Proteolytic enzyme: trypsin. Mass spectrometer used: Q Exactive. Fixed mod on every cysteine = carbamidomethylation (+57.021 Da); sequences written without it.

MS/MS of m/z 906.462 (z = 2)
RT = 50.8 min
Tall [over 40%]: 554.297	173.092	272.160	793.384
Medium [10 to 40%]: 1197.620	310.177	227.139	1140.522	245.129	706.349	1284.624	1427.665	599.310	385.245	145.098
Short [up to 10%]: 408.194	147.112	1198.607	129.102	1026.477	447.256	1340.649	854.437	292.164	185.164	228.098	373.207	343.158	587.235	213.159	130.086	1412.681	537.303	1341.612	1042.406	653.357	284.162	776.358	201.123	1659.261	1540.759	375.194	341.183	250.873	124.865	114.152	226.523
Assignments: 147.11 = y1 +K, 310.18 = y2 +Y, 554.30 = y4 +PF, 653.36 = y5 +V, 854.44 = y7 +SN, 1026.48 = y9 +GD, 1140.52 = y10 +N, 1340.65 = y12 +TV, 1427.67 = y13 +S, 1540.76 = y14 +I, 173.09 = b2 +TA, 272.16 = b3 +V, 385.25 = b4 +I, 129.10 = y1-H2O, 130.09 = y1-NH3, 292.16 = y2-H2O, 145.10 = a2, 185.16 = VI-CO internal, 201.12 = IS internal, 213.16 = VI internal, 245.13 = PF internal
Best hit: TAVISTVNGDSNVPFYK (confidence 99%)
PTMs: none
Bond coverage: 11 of 16
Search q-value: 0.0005
Observed mass: 1810.909 Da
Order taken from the database: T1-A2, T6-V7, G9-D10, S11-N12, P14-F15